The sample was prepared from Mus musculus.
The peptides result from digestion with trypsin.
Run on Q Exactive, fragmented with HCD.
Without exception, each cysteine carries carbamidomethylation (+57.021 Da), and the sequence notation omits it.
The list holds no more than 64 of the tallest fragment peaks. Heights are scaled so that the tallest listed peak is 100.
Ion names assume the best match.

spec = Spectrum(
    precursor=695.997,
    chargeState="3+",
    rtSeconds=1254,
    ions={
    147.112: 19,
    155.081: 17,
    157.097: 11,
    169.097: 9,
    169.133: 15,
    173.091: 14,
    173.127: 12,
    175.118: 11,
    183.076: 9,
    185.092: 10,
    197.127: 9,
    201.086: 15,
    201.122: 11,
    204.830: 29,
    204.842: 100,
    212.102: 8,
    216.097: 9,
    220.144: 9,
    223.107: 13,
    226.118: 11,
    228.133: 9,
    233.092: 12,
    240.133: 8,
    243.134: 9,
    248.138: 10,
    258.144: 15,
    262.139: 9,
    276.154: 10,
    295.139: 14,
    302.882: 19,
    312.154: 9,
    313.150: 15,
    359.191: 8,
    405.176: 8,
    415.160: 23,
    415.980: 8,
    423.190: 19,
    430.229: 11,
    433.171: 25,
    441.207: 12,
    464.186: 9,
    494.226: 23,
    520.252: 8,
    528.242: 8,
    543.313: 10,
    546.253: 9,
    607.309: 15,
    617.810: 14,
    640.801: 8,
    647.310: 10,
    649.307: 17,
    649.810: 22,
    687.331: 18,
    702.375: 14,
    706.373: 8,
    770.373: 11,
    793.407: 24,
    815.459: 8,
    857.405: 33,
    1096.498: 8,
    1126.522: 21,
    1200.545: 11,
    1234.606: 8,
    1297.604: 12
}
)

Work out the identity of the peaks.
147.112 (y1 +K), 276.154 (y2 +E), 423.190 (y3 +M(+15.99)), 494.226 (y4 +A), 607.309 (y5 +L), 770.373 (y6 +Y), 857.405 (y7 +S), 1200.545 (y10 +SQQ), 1297.604 (y11 +P), 649.307 (y11++), 201.086 (b2 +EA), 258.144 (y2-H2O), 359.191 (y3-CH4SO), 405.176 (y3-H2O), 430.229 (y4-CH4SO), 543.313 (y5-CH4SO), 706.373 (y6-CH4SO), 793.407 (y7-CH4SO), 1096.498 (y9-NH3), 183.076 (b2-H2O), 433.171 (b4-H2O), 546.253 (b5-H2O), 173.091 (a2), 226.118 (int GPA), 295.139 (int PSQ-H2O), 313.150 (int PSQ), 441.207 (int PSQQ), 528.242 (int PSQQS), 649.810 (y11++ isotope)

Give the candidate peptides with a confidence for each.
EAYSIGPAPSQQSYLAM(+15.99)EK
How sure: near certain, 99%